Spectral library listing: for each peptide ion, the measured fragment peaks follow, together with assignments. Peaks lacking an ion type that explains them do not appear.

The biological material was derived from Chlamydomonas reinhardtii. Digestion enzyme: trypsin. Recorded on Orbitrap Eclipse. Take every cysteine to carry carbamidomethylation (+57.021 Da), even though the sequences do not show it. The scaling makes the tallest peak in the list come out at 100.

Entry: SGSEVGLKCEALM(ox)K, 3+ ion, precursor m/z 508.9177
189.087 <7> "internal SE-CO"; 199.071 <7> "internal SE-H2O"; 214.082 <8> "b(3)-H2O"; 217.082 <15> "internal SE"; 232.093 <13> "b(3)"; 294.148 <14> "y(2)"
343.125 <15> "b(4)-H2O"; 361.136 <11> "b(4)"; 442.193 <7> "b(5)-H2O"; 448.222 <18> "y(7) 2+"; 460.900 <6> "y(12) 3+"; 478.269 <9> "y(4)"
501.276 <14> "y(9)-CH4SO 2+"; 502.915 <91> "p-H2O 3+"; 533.275 <83> "y(9) 2+"; 550.810 <20> "y(10)-CH4SO 2+"; 582.810 <72> "y(10) 2+"; 615.331 <7> "y(11)-CH4SO 2+"
638.325 <12> "y(11)-H2O 2+"; 647.331 <33> "y(11) 2+"; 658.848 <26> "y(12)-CH4SO 2+"; 687.358 <16> "y(13)-CH4SO 2+"; 690.847 <100> "y(12) 2+"; 703.344 <10> "y(6)-CH4SO"
710.352 <8> "y(13)-H2O 2+"; 719.357 <62> "y(13) 2+"; 767.342 <24> "y(6)"; 895.437 <9> "y(7)"; 1065.542 <8> "y(9)"
Certainty: confident